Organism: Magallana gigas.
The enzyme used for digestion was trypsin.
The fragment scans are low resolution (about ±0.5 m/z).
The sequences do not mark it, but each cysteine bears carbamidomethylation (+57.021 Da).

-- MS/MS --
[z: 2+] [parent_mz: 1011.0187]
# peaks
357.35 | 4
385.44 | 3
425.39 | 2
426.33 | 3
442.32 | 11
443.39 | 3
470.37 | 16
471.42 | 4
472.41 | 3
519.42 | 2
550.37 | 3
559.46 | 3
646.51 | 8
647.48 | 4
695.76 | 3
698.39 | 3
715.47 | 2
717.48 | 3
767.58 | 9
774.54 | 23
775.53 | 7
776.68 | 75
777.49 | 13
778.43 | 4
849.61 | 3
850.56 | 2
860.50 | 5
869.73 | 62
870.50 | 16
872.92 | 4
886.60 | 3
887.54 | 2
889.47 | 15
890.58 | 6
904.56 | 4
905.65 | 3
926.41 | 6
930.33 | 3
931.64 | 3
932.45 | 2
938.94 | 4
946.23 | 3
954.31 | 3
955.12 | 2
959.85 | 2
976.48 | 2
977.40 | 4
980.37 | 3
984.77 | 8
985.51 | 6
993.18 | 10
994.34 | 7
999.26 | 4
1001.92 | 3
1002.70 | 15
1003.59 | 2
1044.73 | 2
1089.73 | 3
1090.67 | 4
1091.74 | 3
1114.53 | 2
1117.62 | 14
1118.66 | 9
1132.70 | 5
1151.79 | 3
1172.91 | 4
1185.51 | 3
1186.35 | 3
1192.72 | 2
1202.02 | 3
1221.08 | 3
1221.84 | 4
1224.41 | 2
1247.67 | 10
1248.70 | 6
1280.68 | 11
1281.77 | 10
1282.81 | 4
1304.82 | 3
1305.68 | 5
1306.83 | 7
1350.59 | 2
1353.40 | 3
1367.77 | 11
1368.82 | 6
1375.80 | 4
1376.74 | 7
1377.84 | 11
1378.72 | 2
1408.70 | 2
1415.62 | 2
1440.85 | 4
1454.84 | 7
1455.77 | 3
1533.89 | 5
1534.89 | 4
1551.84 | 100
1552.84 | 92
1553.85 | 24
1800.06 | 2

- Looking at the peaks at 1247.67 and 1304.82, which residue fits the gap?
  A difference of 57.15 is observed; it matches glycine (G), residue mass 57.02.

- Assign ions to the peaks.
  472.41	y4+
559.46	y5+
646.51	y6+
717.48	y7+
774.54	y8+
889.47	y9+
1117.62	y11+
1280.68	y12+
1367.77	y13+
1454.84	y14+
1551.84	y15+
776.68	y15++
869.73	y16++
470.37	b4+
904.56	b8+
1132.70	b10+
1247.67	b11+
1304.82	b12+
1375.80	b13+
1533.89	y15-H2O+
767.58	y15-H2O++
886.60	b8-H2O+
1114.53	b10-H2O+
442.32	a4+
471.42	b4+ 13C
647.48	y6+ 13C
775.53	y8+ 13C
890.58	y9+ 13C
905.65	b8+ 13C
1118.66	y11+ 13C
1248.70	b11+ 13C
1281.77	y12+ 13C
1368.82	y13+ 13C
1455.77	y14+ 13C
1552.84	y15+ 13C

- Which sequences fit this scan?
  LGLWPSSYDLDGASSALLR [almost certain]

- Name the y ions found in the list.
  y4, y5, y6, y7, y8, y9, y11, y12, y13, y14, y15 and y16.

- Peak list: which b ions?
  b4, b8, b10, b11, b12 and b13.